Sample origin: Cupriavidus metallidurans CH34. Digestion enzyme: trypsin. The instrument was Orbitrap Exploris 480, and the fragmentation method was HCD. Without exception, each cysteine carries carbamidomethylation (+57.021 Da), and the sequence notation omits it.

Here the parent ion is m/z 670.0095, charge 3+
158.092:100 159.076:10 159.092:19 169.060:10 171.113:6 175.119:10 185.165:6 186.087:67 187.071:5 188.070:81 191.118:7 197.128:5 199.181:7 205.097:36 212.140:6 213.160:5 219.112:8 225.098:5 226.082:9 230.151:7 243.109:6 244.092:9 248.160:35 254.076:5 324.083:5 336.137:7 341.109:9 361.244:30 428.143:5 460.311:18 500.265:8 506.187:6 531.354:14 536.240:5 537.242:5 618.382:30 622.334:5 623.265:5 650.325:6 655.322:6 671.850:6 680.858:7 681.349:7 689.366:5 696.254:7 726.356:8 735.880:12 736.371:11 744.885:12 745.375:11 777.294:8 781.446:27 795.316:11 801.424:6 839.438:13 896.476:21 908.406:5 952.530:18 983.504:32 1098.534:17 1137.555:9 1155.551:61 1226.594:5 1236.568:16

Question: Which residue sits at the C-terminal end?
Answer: Tryptophan, written W.

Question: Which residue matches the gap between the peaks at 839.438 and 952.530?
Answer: Gap of 113.092 observed, consistent with residue mass 113.084 for leucine or isoleucine (L/I).

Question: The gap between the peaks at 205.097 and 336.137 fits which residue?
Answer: With a residue mass of 131.040, methionine (M) matches the gap of 131.040.

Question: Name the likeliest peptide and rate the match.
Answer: {"FALADHAIIPSHSQLAMW": "99%"}

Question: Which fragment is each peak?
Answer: imm(W) at 159.09 | a2+ at 191.12 | y1+ at 205.10 | b2+ at 219.11 | y2+ at 336.14 | b6+ at 655.32 | b13-H2O++ at 671.85 | b13++ at 680.86 | b7+ at 726.36 | b14-H2O++ at 735.88 | b14-NH3++ at 736.37 | b14++ at 744.89 | b15++ at 801.42 | b8+ at 839.44 | b9+ at 952.53

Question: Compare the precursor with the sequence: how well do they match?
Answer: Calc. m/z 670.0085, error +1.5 ppm.

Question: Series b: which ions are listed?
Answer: b2, b6, b7, b8, b9, b13, b14 and b15.

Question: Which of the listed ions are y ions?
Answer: y1 and y2.

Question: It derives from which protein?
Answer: Extracellular solute-binding, family 5 ABC-type transporter protein (Rmet_2496, Q1LKF3), residues 497 to 514.